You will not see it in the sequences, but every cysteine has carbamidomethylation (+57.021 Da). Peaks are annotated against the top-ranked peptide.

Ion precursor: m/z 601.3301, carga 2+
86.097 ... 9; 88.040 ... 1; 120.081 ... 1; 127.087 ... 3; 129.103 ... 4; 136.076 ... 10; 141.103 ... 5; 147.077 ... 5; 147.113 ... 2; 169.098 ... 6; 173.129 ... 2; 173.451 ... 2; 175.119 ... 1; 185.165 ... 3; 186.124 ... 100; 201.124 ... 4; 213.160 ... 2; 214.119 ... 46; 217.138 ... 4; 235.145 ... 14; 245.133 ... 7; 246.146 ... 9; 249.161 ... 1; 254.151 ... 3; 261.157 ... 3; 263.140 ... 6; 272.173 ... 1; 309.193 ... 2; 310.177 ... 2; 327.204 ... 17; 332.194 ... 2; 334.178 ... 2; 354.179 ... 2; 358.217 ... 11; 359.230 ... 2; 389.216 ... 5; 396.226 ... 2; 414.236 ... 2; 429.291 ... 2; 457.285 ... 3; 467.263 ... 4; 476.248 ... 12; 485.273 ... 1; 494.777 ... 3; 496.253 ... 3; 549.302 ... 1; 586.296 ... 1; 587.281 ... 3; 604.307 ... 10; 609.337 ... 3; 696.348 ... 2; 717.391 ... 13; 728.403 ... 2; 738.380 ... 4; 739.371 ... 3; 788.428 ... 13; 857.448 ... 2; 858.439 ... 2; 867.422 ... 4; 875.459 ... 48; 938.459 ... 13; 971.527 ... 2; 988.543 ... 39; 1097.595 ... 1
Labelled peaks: 147.113 y1 +K, 261.157 y2 +N, 332.194 y3 +A, 389.216 y4 +G, 476.248 y5 +S, 604.307 y6 +Q, 717.391 y7 +L, 788.428 y8 +A, 875.459 y9 +S, 988.543 y10 +I, 494.777 y10^2, 214.119 b2 +NV, 327.204 b3 +I, 414.236 b4 +S, 485.273 b5 +A, 129.103 y1-H2O, 586.296 y6-H2O, 587.281 y6-NH3, 857.448 y9-H2O, 858.439 y9-NH3, 971.527 y10-NH3, 309.193 b3-H2O, 310.177 b3-NH3, 396.226 b4-H2O, 467.263 b5-H2O, 186.124 a2, 173.129 int IS-CO, 185.165 int VI-CO, 201.124 int IS, 213.160 int VI, 86.097 imm L/I
Putative peptide: NVISALQSGANK
Estimated confidence: 99%
Molecular formula: C50H88N16O18; Theoretical neutral mass: 1200.6463 Da; Bond coverage: 10 of 11; Residues whose order the peaks leave open: N1-V2

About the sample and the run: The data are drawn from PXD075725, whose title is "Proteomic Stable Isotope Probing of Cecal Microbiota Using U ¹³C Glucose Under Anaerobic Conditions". Protein cleavage by trypsin. Spectra were recorded on Orbitrap Fusion Lumos using HCD fragmentation.